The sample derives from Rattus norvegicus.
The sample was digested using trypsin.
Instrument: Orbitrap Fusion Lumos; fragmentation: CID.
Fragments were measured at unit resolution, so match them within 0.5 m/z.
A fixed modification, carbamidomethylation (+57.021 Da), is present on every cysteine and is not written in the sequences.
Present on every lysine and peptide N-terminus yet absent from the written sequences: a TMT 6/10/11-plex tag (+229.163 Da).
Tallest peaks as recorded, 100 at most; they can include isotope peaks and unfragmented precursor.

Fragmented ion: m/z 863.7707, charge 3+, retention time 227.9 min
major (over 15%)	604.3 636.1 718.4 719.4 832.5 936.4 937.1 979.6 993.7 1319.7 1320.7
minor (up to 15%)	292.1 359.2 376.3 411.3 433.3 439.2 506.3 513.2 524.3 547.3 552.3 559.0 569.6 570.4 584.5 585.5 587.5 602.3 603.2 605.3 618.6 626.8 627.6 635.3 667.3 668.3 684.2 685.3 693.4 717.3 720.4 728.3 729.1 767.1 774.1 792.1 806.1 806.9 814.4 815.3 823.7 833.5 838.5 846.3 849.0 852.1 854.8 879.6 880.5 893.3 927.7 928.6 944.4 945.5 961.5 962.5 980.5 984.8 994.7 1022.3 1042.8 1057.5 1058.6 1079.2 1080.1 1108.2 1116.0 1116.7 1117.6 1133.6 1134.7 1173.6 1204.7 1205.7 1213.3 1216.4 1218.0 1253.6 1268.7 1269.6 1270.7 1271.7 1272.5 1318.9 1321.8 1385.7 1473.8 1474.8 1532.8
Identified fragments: 433.3 [y2 +GK], 547.3 [y3 +N], 604.3 [y4 +G], 719.4 [y5 +D], 832.5 [y6 +L], 979.6 [y7 +F], 1116.7 [y8 +H], 559.0 [y8++], 1270.7 [y10 +PG], 636.1 [y10++], 767.1 [y12++ +FD], 823.7 [y13++ +I], 1042.8 [y17++], 506.3 [b2 +EF], 718.4 [b4 +PD], 944.4 [b6 +PE], 1057.5 [b7 +I], 1204.7 [b8 +F], 1319.7 [b9 +D], 1473.8 [b11 +PG], 806.1 [b12++ +H], 993.7 [b15++ +FLD], 1079.2 [b17++ +GN], 626.8 [y10-H2O++], 936.4 [y15++ or b14++], 605.3 [y4 isotope], 720.4 [y5 isotope], 833.5 [y6 isotope], 945.5 [b6 isotope], 980.5 [y7 isotope], 1058.6 [b7 isotope], 1117.6 [y8 isotope], 1205.7 [b8 isotope], 1271.7 [y10 isotope], 1320.7 [b9 isotope], 1474.8 [b11 isotope]
Potential peptides:
1) EFPDPEIFDPGHFLDGNGK (confident, 99%)
Modified residues: only the fixed ones; Precursor mass error: -1.9 ppm; Residues the ladder does not order: E1-F2, P3-D4, P5-E6, P10-G11, G18-K19